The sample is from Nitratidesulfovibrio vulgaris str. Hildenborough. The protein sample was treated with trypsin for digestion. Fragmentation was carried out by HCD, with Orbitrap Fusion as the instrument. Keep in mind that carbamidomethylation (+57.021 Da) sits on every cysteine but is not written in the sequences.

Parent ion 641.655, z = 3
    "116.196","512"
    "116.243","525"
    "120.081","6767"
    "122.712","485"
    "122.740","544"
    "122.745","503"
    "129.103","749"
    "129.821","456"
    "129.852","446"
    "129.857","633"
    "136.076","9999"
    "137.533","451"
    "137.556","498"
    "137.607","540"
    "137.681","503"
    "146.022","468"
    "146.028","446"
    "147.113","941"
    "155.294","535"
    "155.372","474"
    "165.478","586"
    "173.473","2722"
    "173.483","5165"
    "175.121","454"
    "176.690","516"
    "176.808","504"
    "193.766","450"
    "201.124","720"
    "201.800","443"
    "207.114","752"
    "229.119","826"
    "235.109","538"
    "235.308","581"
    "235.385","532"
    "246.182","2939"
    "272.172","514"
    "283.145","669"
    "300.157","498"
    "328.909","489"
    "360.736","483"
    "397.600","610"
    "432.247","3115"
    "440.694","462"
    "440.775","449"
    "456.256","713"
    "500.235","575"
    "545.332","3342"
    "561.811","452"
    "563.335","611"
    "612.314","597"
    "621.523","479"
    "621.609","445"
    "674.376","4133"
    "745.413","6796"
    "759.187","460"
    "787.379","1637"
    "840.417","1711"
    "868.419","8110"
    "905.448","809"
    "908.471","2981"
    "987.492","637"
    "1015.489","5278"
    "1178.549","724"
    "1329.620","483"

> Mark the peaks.
147.11 y1 | 246.18 y2 | 432.25 y4 | 545.33 y5 | 674.38 y6 | 745.41 y7 | 908.47 y8 | 905.45 y16++ | 229.12 b2 | 300.16 b3 | 456.26 b4 | 868.42 b8 | 1015.49 b9 | 1178.55 b10 | 129.10 y1-H2O | 201.12 a2 | 987.49 a9 | 207.11 internal-YA-CO | 235.11 internal-YA | 120.08 imm(F) | 136.08 imm(Y)

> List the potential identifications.
1) LDARPEGEFYAELGEVK - 99%

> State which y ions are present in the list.
y1, y2, y4, y5, y6, y7, y8 and y16.